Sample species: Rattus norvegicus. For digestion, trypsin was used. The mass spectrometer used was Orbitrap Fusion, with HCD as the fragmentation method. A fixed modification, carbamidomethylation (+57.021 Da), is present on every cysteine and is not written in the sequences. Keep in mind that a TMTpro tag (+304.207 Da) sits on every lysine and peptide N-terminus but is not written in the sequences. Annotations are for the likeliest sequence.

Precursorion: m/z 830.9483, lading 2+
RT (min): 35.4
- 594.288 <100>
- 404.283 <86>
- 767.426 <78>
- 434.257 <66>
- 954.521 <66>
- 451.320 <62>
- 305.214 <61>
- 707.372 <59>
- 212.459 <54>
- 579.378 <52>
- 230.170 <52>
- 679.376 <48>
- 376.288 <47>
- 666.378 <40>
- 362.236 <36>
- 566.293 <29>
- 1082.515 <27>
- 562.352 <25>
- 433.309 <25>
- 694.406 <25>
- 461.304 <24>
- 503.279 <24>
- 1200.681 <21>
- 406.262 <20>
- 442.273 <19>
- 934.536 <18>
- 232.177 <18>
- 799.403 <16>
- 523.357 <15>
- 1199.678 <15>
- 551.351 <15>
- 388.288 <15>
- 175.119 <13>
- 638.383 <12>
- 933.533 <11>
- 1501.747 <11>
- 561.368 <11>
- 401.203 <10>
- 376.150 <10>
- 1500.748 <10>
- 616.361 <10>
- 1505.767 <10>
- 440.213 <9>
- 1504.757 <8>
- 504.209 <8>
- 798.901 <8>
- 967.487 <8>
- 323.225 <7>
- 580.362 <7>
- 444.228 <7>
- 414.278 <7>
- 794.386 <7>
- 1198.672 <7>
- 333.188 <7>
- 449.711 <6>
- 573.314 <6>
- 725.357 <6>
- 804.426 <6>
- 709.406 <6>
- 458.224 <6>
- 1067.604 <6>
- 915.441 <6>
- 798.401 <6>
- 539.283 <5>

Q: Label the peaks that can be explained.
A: 451.32 [y1]; 579.38 [y2]; 694.41 [y3]; 954.52 [y5]; 1067.60 [y6]; 434.26 [b1]; 594.29 [b2]; 707.37 [b3]; 804.43 [b4]; 967.49 [b5]; 1082.52 [b6]; 433.31 [y1-H2O]; 561.37 [y2-H2O]; 562.35 [y2-NH3]; 406.26 [a1]; 566.29 [a2]; 679.38 [a3]; 376.15 [internal-PYD]; 504.21 [internal-PYDQ]; 305.21 [cleaved tag]

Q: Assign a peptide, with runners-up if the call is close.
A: ECLPYDQK
Estimated confidence: 99%
Close rivals: none close

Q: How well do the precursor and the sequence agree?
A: The theoretical value, m/z 830.9466, yields a relative error of +2.0 ppm.

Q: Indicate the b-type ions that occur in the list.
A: b1, b2, b3, b4, b5 and b6.

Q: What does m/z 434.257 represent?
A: m/z 434.257 corresponds to b1, i.e. the first residue (E), charge 1+.

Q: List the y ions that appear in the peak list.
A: y1, y2, y3, y5 and y6.